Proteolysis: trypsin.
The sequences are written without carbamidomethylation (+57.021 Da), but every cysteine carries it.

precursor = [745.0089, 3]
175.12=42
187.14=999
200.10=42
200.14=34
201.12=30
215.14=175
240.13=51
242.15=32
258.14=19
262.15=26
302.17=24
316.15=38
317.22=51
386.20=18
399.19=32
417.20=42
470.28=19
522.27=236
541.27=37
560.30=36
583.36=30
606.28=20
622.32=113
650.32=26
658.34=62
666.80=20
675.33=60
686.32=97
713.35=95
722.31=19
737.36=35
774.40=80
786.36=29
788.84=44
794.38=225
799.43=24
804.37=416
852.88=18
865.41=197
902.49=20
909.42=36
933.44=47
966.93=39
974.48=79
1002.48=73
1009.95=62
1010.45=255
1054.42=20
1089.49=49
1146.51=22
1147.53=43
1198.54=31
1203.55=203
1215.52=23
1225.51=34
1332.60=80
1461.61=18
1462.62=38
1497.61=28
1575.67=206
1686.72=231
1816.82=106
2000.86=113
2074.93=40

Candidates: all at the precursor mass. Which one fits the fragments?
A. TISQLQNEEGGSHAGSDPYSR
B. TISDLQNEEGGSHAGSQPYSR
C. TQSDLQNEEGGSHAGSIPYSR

B; TISDLQNEEGGSHAGSQPYSR.

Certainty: 99%
Ions assigned: 175.12 [y1] | 187.14 [a2] | 201.12 [int IS] | 215.14 [b2] | 242.15 [int LQ] | 262.15 [y2] | 302.17 [b3] | 316.15 [int ISD] | 399.19 [b4-H2O] | 417.20 [b4] | 522.27 [y4] | 650.32 [y5] | 658.34 [b6] | 666.80 [y13 2+] | 722.31 [y14-H2O 2+] | 737.36 [y6] | 794.38 [y7] | 865.41 [y8] | 1002.48 [y9] | 1009.95 [y19 2+] | 1089.49 [y10] | 1203.55 [y12] | 1332.60 [y13] | 1575.67 [y15] | 1686.72 [y16-NH3] | 1816.82 [y17] | 2000.86 [y19-H2O]